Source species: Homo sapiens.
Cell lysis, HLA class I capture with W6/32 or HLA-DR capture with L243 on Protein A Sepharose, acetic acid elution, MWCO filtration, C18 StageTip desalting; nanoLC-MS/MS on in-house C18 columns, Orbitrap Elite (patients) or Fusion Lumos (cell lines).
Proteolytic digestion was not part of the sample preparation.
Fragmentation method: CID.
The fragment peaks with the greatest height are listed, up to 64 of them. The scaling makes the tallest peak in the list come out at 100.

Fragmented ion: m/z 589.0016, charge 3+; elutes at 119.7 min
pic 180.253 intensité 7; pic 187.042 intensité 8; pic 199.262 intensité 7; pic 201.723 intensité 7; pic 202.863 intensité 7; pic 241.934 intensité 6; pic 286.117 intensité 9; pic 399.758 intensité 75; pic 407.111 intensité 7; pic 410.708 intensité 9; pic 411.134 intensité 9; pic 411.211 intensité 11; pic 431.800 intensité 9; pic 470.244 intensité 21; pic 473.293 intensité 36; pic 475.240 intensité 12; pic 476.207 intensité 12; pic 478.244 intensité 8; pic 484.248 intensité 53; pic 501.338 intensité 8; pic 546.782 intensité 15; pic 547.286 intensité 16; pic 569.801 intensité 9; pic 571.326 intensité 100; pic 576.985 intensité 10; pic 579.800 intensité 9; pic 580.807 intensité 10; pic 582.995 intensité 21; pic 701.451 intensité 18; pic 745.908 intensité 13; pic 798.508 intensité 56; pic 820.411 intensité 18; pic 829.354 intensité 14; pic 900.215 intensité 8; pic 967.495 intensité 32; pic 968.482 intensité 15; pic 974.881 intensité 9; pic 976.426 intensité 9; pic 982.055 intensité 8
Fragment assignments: y4 = 501.338, y6 +SL = 701.451, y7 +P = 798.508, y7^2 = 399.758, y8^2 +F = 473.293, b7 = 820.411, b7^2 = 410.708, b8 +F = 967.495, b8^2 = 484.248, b13^2 = 745.908, b8-H2O^2 = 475.240, prec-H2O^3 = 582.995
First choice: KKGIDYDFPSLILQK
Conf.: 90%
Close rivals: none
Mods: none
Molecular formula: C83H133N19O23
Monoisotopic mass: 1763.9822 Da
Explained intensity: 49%
Bond coverage: 5 of 14
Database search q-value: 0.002
Species: Homo sapiens
Measured neutral mass: 1763.983 Da